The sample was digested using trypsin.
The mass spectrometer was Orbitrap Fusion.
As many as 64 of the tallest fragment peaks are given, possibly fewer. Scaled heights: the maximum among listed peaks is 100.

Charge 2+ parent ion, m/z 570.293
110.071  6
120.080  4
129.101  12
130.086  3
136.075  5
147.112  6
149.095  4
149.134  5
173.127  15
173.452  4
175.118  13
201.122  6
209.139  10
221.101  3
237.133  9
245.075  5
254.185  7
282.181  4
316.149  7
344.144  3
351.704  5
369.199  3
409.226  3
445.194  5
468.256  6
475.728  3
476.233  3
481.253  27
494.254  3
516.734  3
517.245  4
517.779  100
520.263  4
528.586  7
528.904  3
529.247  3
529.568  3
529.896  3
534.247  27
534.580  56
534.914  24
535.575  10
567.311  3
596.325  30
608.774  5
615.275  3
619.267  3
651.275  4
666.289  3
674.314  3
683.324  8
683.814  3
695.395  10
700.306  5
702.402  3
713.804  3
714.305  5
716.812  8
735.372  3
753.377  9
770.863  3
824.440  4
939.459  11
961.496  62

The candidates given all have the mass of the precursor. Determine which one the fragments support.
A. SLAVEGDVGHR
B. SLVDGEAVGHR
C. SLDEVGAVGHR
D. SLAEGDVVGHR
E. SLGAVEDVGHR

Option C. A count of matched b and y ions gives 4 for A, 4 for B, 9 for C, 4 for D and 4 for E.

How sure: 0.99
Marked peaks: 110.071 is imm(H) | 173.127 is a2 | 175.118 is y1 | 201.122 is b2 | 316.149 is b3 | 344.144 is DEV internal | 369.199 is y3 | 445.194 is b4 | 517.779 is y10-H2O++ | 596.325 is y6 | 695.395 is y7 | 753.377 is b8-H2O | 824.440 is y8 | 939.459 is y9